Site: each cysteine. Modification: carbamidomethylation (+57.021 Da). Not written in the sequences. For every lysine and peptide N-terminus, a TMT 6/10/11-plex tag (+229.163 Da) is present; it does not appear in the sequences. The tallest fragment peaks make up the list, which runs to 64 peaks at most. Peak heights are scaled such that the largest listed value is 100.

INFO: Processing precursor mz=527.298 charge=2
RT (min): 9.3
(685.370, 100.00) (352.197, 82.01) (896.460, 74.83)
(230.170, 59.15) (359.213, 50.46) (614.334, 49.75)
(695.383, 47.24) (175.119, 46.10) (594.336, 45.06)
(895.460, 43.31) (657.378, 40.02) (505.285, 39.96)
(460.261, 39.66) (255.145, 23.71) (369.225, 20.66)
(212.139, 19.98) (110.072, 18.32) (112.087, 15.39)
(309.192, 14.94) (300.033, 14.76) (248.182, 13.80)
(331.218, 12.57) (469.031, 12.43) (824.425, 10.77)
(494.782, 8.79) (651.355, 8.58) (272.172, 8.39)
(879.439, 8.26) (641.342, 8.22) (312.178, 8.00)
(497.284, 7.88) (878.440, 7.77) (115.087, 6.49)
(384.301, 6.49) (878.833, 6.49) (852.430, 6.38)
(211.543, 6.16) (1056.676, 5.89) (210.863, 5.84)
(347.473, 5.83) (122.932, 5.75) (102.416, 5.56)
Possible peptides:
1. ETPGAPPR (99%)
Theoretical neutral mass: 1052.5817 Da
Share of listed intensity explained: 63%
Cleavages seen: 7 of 7
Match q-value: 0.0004
Source protein: RING-type domain-containing protein (A0A8V0XMN9)
Protein's organism: Gallus gallus
What each peak is:
112.087,imm. R-17
175.119,y1
230.170,whole tag
255.145,y2-17
272.172,y2
331.218,a1
352.197,y3-17
359.213,b1
369.225,y3
460.261,b2
497.284,y5
594.336,y6
614.334,b4
657.378,a5
685.370,b5
695.383,y7

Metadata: The origin of the sample is Gallus gallus. The sample: strain: specific-pathogen-free chicken; material: bursa of Fabricius; fraction: 5. Digest: trypsin. Instrument: Q Exactive Plus; fragmentation: HCD.